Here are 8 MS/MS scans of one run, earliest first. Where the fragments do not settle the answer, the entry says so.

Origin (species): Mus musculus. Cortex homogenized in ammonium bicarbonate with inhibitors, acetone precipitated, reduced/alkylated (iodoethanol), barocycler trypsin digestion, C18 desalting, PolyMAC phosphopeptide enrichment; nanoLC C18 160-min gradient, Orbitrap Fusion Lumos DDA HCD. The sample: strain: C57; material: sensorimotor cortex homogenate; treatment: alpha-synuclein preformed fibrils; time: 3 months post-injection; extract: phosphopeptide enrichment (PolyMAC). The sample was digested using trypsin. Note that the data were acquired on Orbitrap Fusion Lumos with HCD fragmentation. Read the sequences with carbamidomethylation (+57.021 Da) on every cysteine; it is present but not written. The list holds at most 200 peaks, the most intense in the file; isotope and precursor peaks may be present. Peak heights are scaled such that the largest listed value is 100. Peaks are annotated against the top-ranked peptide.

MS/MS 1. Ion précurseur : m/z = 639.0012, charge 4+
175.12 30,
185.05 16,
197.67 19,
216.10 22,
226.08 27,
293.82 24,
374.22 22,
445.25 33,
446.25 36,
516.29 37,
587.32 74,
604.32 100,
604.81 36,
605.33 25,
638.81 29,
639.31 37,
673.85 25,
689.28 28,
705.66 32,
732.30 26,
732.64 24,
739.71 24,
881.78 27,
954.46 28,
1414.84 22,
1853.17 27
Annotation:
mz,ion
175.12,y1
374.22,y3
445.25,y4
516.29,y5
587.32,y6
954.46,y9
604.32,y11(2+)
689.28,y18(3+)
226.08,b2-H2O
216.10,a2
604.81,y11(2+) isotope
Likeliest peptide: NEEDEGHS(ph)NSS(ph)PRHTEAAAAQR
Confidence: toss-up
Runners-up: NEEDEGHSNS(ph)S(ph)PRHTEAAAAQR (long shot)
Protein: Heterogeneous nuclear ribonucleoprotein D0 (Hnrnpd, Q60668)

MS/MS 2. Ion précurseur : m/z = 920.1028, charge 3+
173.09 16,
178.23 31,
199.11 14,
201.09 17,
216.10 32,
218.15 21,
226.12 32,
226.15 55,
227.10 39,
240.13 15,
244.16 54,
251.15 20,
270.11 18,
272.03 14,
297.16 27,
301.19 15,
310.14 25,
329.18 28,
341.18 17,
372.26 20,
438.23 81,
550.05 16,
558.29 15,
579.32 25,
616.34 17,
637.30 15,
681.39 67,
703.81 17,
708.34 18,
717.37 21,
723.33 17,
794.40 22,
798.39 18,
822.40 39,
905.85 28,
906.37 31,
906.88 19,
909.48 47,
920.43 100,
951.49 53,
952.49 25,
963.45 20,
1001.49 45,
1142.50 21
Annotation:
mz,ion
244.16,y2
372.26,y3
681.39,y6
909.48,y8
216.10,b3
329.18,b4
579.32,b6
226.15,y2-H2O
301.19,a4
310.14,int. PPD
438.23,int. PPDK
Likeliest peptide: SGAILHSS(ph)PESTSHQLHPMPPDKPK
Confidence: long shot
Runners-up: SGAILHSSPESTS(ph)HQLHPMPPDKPK (long shot); SGAILHSSPES(ph)TSHQLHPMPPDKPK (long shot); SGAILHS(ph)SPESTSHQLHPMPPDKPK (long shot)

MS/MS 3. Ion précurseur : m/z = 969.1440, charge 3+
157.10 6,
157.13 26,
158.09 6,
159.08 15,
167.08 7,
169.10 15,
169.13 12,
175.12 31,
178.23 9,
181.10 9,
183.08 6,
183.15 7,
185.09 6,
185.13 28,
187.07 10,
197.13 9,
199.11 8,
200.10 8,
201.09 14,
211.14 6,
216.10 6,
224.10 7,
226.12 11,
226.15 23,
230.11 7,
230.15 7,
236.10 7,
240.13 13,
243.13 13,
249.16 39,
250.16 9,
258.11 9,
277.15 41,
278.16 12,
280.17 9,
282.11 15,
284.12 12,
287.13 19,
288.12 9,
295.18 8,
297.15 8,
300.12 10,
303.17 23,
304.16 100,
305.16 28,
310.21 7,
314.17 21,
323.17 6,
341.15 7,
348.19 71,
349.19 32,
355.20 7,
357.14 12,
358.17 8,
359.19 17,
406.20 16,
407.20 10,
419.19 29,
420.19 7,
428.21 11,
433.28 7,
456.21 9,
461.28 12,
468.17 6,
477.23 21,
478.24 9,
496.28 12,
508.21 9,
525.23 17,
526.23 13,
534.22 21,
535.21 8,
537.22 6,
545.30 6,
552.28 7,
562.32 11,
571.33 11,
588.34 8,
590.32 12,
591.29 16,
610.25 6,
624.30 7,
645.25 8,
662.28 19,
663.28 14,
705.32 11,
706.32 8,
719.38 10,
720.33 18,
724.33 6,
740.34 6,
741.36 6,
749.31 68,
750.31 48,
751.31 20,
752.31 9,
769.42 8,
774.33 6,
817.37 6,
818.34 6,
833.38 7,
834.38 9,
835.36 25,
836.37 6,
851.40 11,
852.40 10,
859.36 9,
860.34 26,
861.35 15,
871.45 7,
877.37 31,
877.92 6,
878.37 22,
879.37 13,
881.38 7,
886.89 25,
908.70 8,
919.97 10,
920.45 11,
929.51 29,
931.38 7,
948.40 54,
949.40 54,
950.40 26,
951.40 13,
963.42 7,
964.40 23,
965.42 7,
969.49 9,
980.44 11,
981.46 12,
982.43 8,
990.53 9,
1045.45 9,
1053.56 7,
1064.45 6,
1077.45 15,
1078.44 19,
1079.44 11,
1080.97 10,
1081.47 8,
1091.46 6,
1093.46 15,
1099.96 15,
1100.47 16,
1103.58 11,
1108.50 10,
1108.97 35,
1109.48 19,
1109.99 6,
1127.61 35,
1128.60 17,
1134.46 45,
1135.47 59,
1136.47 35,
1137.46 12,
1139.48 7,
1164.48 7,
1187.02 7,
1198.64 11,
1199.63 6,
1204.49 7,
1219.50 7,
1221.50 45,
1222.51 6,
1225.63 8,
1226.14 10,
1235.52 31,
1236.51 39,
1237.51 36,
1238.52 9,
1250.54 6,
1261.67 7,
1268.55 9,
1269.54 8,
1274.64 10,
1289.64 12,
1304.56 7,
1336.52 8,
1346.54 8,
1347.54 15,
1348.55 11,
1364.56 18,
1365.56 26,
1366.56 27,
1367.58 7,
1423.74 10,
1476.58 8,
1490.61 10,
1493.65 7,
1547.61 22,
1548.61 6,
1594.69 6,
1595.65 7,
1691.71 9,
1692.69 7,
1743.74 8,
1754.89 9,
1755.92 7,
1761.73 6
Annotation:
mz,ion
359.19,y3
588.34,y5
719.38,y6
929.51,y8
1127.61,y10
1198.64,y11
1423.74,y13
1754.89,y16
990.53,y18(2+)
1274.64,y24(2+)
159.08,b2
287.13,b3
358.17,b4
1053.56,y20-H3PO4(2+)
1225.63,y24-H3PO4(2+)
341.15,b4-NH3
741.36,b9-H2O
1134.46,b12-NH3
881.38,b18-NH3(2+)
980.44,b20-NH3(2+)
1128.60,y10 isotope
1135.47,b12-NH3 isotope
1136.47,b12-NH3 2nd isotope
1226.14,y24-H3PO4(2+) isotope
Likeliest peptide: TGQAGSLSGS(ph)PKPFSPQAPTPIMTKPDK
Confidence: long shot
Runners-up: TGQAGS(ph)LSGSPKPFSPQAPTPIMTKPDK (long shot); TGQAGSLS(ph)GSPKPFSPQAPTPIMTKPDK (long shot)
Protein: Protein kinase C binding protein 1 (Zmynd8, Q80Y82)

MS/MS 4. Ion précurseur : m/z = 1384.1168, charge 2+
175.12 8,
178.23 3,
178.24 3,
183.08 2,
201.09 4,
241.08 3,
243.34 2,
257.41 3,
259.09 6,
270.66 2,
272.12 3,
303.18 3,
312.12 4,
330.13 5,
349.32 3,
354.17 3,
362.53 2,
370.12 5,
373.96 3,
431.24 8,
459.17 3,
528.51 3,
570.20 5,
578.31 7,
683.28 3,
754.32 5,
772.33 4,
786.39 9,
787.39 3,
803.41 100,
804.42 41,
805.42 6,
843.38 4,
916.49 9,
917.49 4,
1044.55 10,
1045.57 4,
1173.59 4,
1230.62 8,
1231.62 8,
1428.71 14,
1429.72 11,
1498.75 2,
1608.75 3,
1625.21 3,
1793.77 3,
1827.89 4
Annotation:
mz,ion
175.12,y1
303.18,y2
431.24,y3
578.31,y4
803.41,y6
916.49,y7
1044.55,y8
1173.59,y9
1230.62,y10
1428.71,y12
201.09,b2
330.13,b3
459.17,b4
772.33,b7
843.38,b8
786.39,y6-NH3
183.08,b2-H2O
312.12,b3-H2O
570.20,b5-H2O
683.28,b6-H2O
754.32,b7-H2O
241.08,int. EE-H2O
259.09,int. EE
804.42,y6 isotope
805.42,y6 2nd isotope
917.49,y7 isotope
1231.62,y10 isotope
1429.72,y12 isotope
Likeliest peptide: EAEEELAASGGQS(ph)PTGEQIPQFQQR
Confidence: likely
Runners-up: EAEEELAAS(ph)GGQSPTGEQIPQFQQR (long shot)
Protein: Microtubule-actin cross-linking factor 1, isoforms 6/7 (Macf1, Q69ZZ9)

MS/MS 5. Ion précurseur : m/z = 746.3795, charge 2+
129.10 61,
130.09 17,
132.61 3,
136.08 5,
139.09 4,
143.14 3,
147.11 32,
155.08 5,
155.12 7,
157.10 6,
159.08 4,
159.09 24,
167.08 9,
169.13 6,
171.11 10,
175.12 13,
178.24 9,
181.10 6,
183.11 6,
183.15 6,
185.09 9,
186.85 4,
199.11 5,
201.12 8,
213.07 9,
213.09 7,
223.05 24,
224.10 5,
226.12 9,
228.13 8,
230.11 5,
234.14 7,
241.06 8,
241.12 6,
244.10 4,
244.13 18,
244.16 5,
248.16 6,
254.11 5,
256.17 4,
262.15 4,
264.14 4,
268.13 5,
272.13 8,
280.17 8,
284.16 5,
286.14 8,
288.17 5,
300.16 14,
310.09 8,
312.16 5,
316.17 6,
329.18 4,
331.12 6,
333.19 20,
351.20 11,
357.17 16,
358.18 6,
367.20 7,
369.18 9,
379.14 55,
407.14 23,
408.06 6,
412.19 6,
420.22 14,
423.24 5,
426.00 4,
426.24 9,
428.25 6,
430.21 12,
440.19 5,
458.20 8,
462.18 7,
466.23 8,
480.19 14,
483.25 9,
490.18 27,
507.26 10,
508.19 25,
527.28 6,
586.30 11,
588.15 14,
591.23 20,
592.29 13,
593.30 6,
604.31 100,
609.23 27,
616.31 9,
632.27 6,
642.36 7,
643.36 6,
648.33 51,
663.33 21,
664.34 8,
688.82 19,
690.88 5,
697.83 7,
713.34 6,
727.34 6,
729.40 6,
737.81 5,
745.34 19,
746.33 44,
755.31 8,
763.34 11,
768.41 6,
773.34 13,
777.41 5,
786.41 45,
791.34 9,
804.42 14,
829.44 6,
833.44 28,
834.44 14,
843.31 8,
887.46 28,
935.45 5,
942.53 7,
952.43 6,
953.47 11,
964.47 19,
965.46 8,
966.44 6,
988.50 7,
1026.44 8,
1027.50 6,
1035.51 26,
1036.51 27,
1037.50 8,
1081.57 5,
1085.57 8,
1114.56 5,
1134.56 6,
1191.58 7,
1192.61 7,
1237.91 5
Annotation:
mz,ion
147.11,y1
234.14,y2
592.29,y6
663.33,y7
833.44,y9
964.47,y10
1035.51,y11
1134.56,y12
1191.58,y13
300.16,b3
357.17,b4
527.28,b6
129.10,y1-H2O
130.09,y1-NH3
159.08,a2
329.18,a4
358.18,b4 isotope
593.30,y6 isotope
834.44,y9 isotope
1036.51,y11 isotope
Likeliest peptide: ADIGVAMGIAGSDVSK as its M+1 isotope
Confidence: very likely
Runners-up: none
Bond coverage: 9 of 15

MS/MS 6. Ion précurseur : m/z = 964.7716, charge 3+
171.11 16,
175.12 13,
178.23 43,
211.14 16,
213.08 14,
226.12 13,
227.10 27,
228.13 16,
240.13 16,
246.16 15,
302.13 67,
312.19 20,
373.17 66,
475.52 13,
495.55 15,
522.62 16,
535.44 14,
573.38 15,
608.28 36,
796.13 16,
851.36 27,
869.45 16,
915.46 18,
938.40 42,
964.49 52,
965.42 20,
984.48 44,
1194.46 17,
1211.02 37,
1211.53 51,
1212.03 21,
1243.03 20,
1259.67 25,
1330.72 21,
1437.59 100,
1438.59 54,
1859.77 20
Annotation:
mz,ion
175.12,y1
608.28,y5
851.36,y8
938.40,y9
1437.59,y14
302.13,b3
373.17,b4
171.11,int. VA
211.14,int. PL
213.08,int. DP
312.19,int. PLT
1438.59,y14 isotope
Likeliest peptide: SDVAVPLTLHGYSDPGSEESGADCSVSR
Confidence: very likely
Runners-up: none
Bond coverage: 7 of 27
Protein: MAP6 domain-containing protein 1 (Map6d1, Q14BB9)

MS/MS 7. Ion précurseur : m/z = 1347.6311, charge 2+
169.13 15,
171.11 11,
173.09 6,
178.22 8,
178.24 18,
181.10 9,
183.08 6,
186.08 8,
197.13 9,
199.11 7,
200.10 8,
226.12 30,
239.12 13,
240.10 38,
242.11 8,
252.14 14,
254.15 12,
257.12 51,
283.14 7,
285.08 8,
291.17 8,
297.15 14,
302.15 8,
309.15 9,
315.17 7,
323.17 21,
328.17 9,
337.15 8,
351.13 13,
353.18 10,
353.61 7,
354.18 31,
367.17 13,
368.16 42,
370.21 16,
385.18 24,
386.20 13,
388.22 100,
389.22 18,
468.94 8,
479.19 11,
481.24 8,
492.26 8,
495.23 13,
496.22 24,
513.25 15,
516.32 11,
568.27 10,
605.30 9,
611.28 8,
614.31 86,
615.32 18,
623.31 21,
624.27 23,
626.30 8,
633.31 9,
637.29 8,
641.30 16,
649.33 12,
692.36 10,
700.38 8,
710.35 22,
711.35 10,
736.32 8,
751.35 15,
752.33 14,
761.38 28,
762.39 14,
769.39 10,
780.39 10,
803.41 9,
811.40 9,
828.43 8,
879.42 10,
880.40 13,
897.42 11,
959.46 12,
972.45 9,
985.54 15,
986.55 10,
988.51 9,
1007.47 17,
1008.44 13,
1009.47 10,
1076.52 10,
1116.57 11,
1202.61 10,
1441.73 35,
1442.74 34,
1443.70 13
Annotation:
mz,ion
291.17,y3
388.22,y4
614.31,y6
761.38,y7
988.51,y9
1441.73,y13
1076.52,y21(2+)
171.11,b2
315.17,b4
370.21,y4-H2O
297.15,b4-H2O
626.30,b7-H2O
242.11,int. PGS
568.27,int. PENLN
389.22,y4 isotope
615.32,y6 isotope
762.39,y7 isotope
1442.74,y13 isotope
Likeliest peptide: AVGSMPTAGSAGS(ph)VPENLNLFPEPGSK
Confidence: toss-up
Runners-up: AVGSMPTAGS(ph)AGSVPENLNLFPEPGSK (long shot); AVGSMPT(ph)AGSAGSVPENLNLFPEPGSK (long shot)
Protein: Stromal membrane-associated protein 2 (Smap2, Q7TN29)

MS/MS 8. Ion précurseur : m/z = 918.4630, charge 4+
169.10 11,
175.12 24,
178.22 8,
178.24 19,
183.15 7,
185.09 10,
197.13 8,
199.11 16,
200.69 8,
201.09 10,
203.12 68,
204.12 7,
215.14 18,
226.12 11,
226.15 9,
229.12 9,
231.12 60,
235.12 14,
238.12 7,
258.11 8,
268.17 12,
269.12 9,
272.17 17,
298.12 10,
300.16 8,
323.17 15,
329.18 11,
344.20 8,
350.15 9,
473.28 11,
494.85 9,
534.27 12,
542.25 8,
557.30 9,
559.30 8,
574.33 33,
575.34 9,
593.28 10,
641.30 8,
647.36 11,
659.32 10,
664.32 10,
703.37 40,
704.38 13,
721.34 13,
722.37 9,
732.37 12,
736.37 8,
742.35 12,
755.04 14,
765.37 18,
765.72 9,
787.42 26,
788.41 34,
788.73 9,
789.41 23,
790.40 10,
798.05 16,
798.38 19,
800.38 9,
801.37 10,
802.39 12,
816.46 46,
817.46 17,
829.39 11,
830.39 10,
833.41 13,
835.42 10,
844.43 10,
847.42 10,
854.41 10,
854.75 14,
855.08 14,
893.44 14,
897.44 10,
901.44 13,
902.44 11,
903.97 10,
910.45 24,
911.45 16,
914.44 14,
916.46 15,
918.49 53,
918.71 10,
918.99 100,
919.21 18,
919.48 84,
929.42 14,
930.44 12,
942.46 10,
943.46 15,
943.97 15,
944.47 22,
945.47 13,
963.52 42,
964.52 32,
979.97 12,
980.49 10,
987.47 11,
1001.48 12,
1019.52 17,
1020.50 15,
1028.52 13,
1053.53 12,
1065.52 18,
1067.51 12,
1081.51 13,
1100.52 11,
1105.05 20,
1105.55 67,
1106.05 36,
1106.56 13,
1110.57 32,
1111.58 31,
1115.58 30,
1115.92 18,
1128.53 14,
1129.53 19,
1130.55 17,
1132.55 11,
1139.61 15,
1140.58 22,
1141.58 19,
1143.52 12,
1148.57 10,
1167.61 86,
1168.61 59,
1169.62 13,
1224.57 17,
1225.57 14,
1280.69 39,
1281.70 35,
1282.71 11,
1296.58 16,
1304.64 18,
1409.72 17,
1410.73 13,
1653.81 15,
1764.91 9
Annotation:
mz,ion
175.12,y1
473.28,y4
574.33,y5
703.37,y6
816.46,y7
963.52,y8
1110.57,y9
1167.61,y10
1280.69,y11
1409.72,y12
943.97,y16(2+)
1105.05,y20(2+)
231.12,b2
344.20,b3
1067.51,b19(2+)
835.42,b22(3+)
854.41,b23(3+)
557.30,y5-NH3
1019.52,y18-NH3(2+)
897.44,b8-NH3
1053.53,b9-NH3
1139.61,b10-H3PO4
800.38,b14-NH3(2+)
1001.48,b18-NH3(2+)
203.12,a2
226.12,int. GPA
323.17,int. PGPA
329.18,int. LTN
350.15,int. PHD
204.12,a2 isotope
575.34,y5 isotope
704.38,y6 isotope
817.46,y7 isotope
944.47,y16(2+) isotope
964.52,y8 isotope
1111.58,y9 isotope
1168.61,y10 isotope
1169.62,y10 2nd isotope
1281.70,y11 isotope
1282.71,y11 2nd isotope
1410.73,y12 isotope
Likeliest peptide: VMLTNIQNRS(ph)PKPGPAPHDQELGFFLETGLQR
Confidence: likely
Runners-up: VMLT(ph)NIQNRSPKPGPAPHDQELGFFLETGLQR (long shot)
Protein: Tetratricopeptide repeat protein 7B (Ttc7b, E9Q6P5)